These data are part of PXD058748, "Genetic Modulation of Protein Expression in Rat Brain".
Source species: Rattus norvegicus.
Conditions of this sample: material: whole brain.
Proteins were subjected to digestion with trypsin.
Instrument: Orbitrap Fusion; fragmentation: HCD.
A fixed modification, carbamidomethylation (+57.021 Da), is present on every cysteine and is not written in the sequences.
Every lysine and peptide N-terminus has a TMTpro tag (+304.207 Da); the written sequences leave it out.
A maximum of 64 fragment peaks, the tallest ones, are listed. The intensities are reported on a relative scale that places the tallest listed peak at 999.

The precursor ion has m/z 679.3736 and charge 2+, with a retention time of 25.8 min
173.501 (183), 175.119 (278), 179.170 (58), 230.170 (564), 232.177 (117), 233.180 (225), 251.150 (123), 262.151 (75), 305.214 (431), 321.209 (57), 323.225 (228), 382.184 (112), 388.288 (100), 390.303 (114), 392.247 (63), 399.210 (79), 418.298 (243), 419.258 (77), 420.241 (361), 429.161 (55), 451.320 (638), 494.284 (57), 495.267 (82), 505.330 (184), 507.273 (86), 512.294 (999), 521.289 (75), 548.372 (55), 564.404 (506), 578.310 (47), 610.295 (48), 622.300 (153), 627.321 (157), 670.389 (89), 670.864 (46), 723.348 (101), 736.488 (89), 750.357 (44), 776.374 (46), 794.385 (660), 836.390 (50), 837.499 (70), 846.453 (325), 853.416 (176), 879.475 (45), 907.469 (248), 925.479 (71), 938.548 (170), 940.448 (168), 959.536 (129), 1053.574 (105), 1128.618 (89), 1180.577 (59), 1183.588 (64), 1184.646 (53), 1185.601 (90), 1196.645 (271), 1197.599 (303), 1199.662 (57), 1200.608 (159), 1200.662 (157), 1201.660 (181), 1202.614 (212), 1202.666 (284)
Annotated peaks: 175.12 = y1, 262.15 = y2, 399.21 = y3, 512.29 = y4, 627.32 = y5, 853.42 = y7, 940.45 = y8, 418.30 = b1, 505.33 = b2, 846.45 = b5, 959.54 = b6, 382.18 = y3-NH3, 494.28 = y4-H2O, 495.27 = y4-NH3, 610.30 = y5-NH3, 836.39 = y7-NH3, 390.30 = a1, 670.86 = p-NH3²⁺, 429.16 = int SPED, 305.21 = intact tag
Potential peptides: {"LSPEDIHSR": "99%"}
Precursor error: +0.3 ppm | Matched intensity: 34% | Bond coverage: 7 of 8 | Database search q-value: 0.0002 | From protein: Tyrosine-protein phosphatase non-receptor type substrate 1 (Sirpa, P97710) | Precursor neutral mass: 1356.733 Da | Order taken from the database: P3-E4